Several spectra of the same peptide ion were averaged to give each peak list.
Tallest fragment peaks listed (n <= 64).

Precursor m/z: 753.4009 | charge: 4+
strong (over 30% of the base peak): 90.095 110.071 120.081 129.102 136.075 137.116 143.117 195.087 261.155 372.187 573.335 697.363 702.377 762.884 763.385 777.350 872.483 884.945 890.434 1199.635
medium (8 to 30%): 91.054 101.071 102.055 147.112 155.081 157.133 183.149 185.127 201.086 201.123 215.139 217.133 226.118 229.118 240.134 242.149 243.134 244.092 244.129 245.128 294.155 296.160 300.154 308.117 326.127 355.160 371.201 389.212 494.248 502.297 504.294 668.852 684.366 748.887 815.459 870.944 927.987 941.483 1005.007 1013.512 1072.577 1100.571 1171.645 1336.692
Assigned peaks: 147.112 is y1, 261.155 is y2, 389.212 is y3, 502.297 is y4, 573.335 is y5, 702.377 is y6, 815.459 is y7, 872.483 is y8, 371.201 is b3, 777.350 is b7, 890.434 is b8, 494.248 is b9(2+), 1100.571 is b10, 1199.635 is b11, 1336.692 is b12, 668.852 is b12(2+), 697.363 is b13(2+), 762.884 is b14(2+), 884.945 is b16(2+), 941.483 is b17(2+), 1013.512 is b19(2+), 129.102 is y1-H2O, 244.129 is y2-NH3, 372.187 is y3-NH3, 684.366 is y6-H2O, 1005.007 is b19-NH3(2+), 1072.577 is a10, 1171.645 is a11, 748.887 is prec-H2O(4+), 157.133 is internal-AL-CO, 185.127 is internal-AL, 195.087 is internal-HG, 201.086 is internal-EA, 201.123 is internal-IS, 215.139 is internal-IE-CO, 217.133 is internal-PF-CO, 229.118 is internal-DI, 242.149 is internal-LQ, 243.134 is internal-IE, 245.128 is internal-PF, 294.155 is internal-VHG, 300.154 is internal-GIE, 326.127 is internal-HGM, 504.294 is internal-PLVHG, 101.071 is imm Q, 102.055 is imm E, 110.071 is imm H, 120.081 is imm F, 763.385 is b14(2+) iso1
Proposed sequence: VDRSFGDIPLVHGMPFISGIGIEALQNK [0.99]
Formula: C136H216N36O39S
Cleavages seen: 20 of 27
Protein match: PTS system galactitol-specific EIIB component (gatB, P37188)
Residues: 60-87
Organism: Escherichia coli
Order not fixed by the main ion series: V1-R3, S4-D7, P15-F16, S18-G19

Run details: Species sampled: Escherichia coli. Tandem mass spectra were obtained by HCD.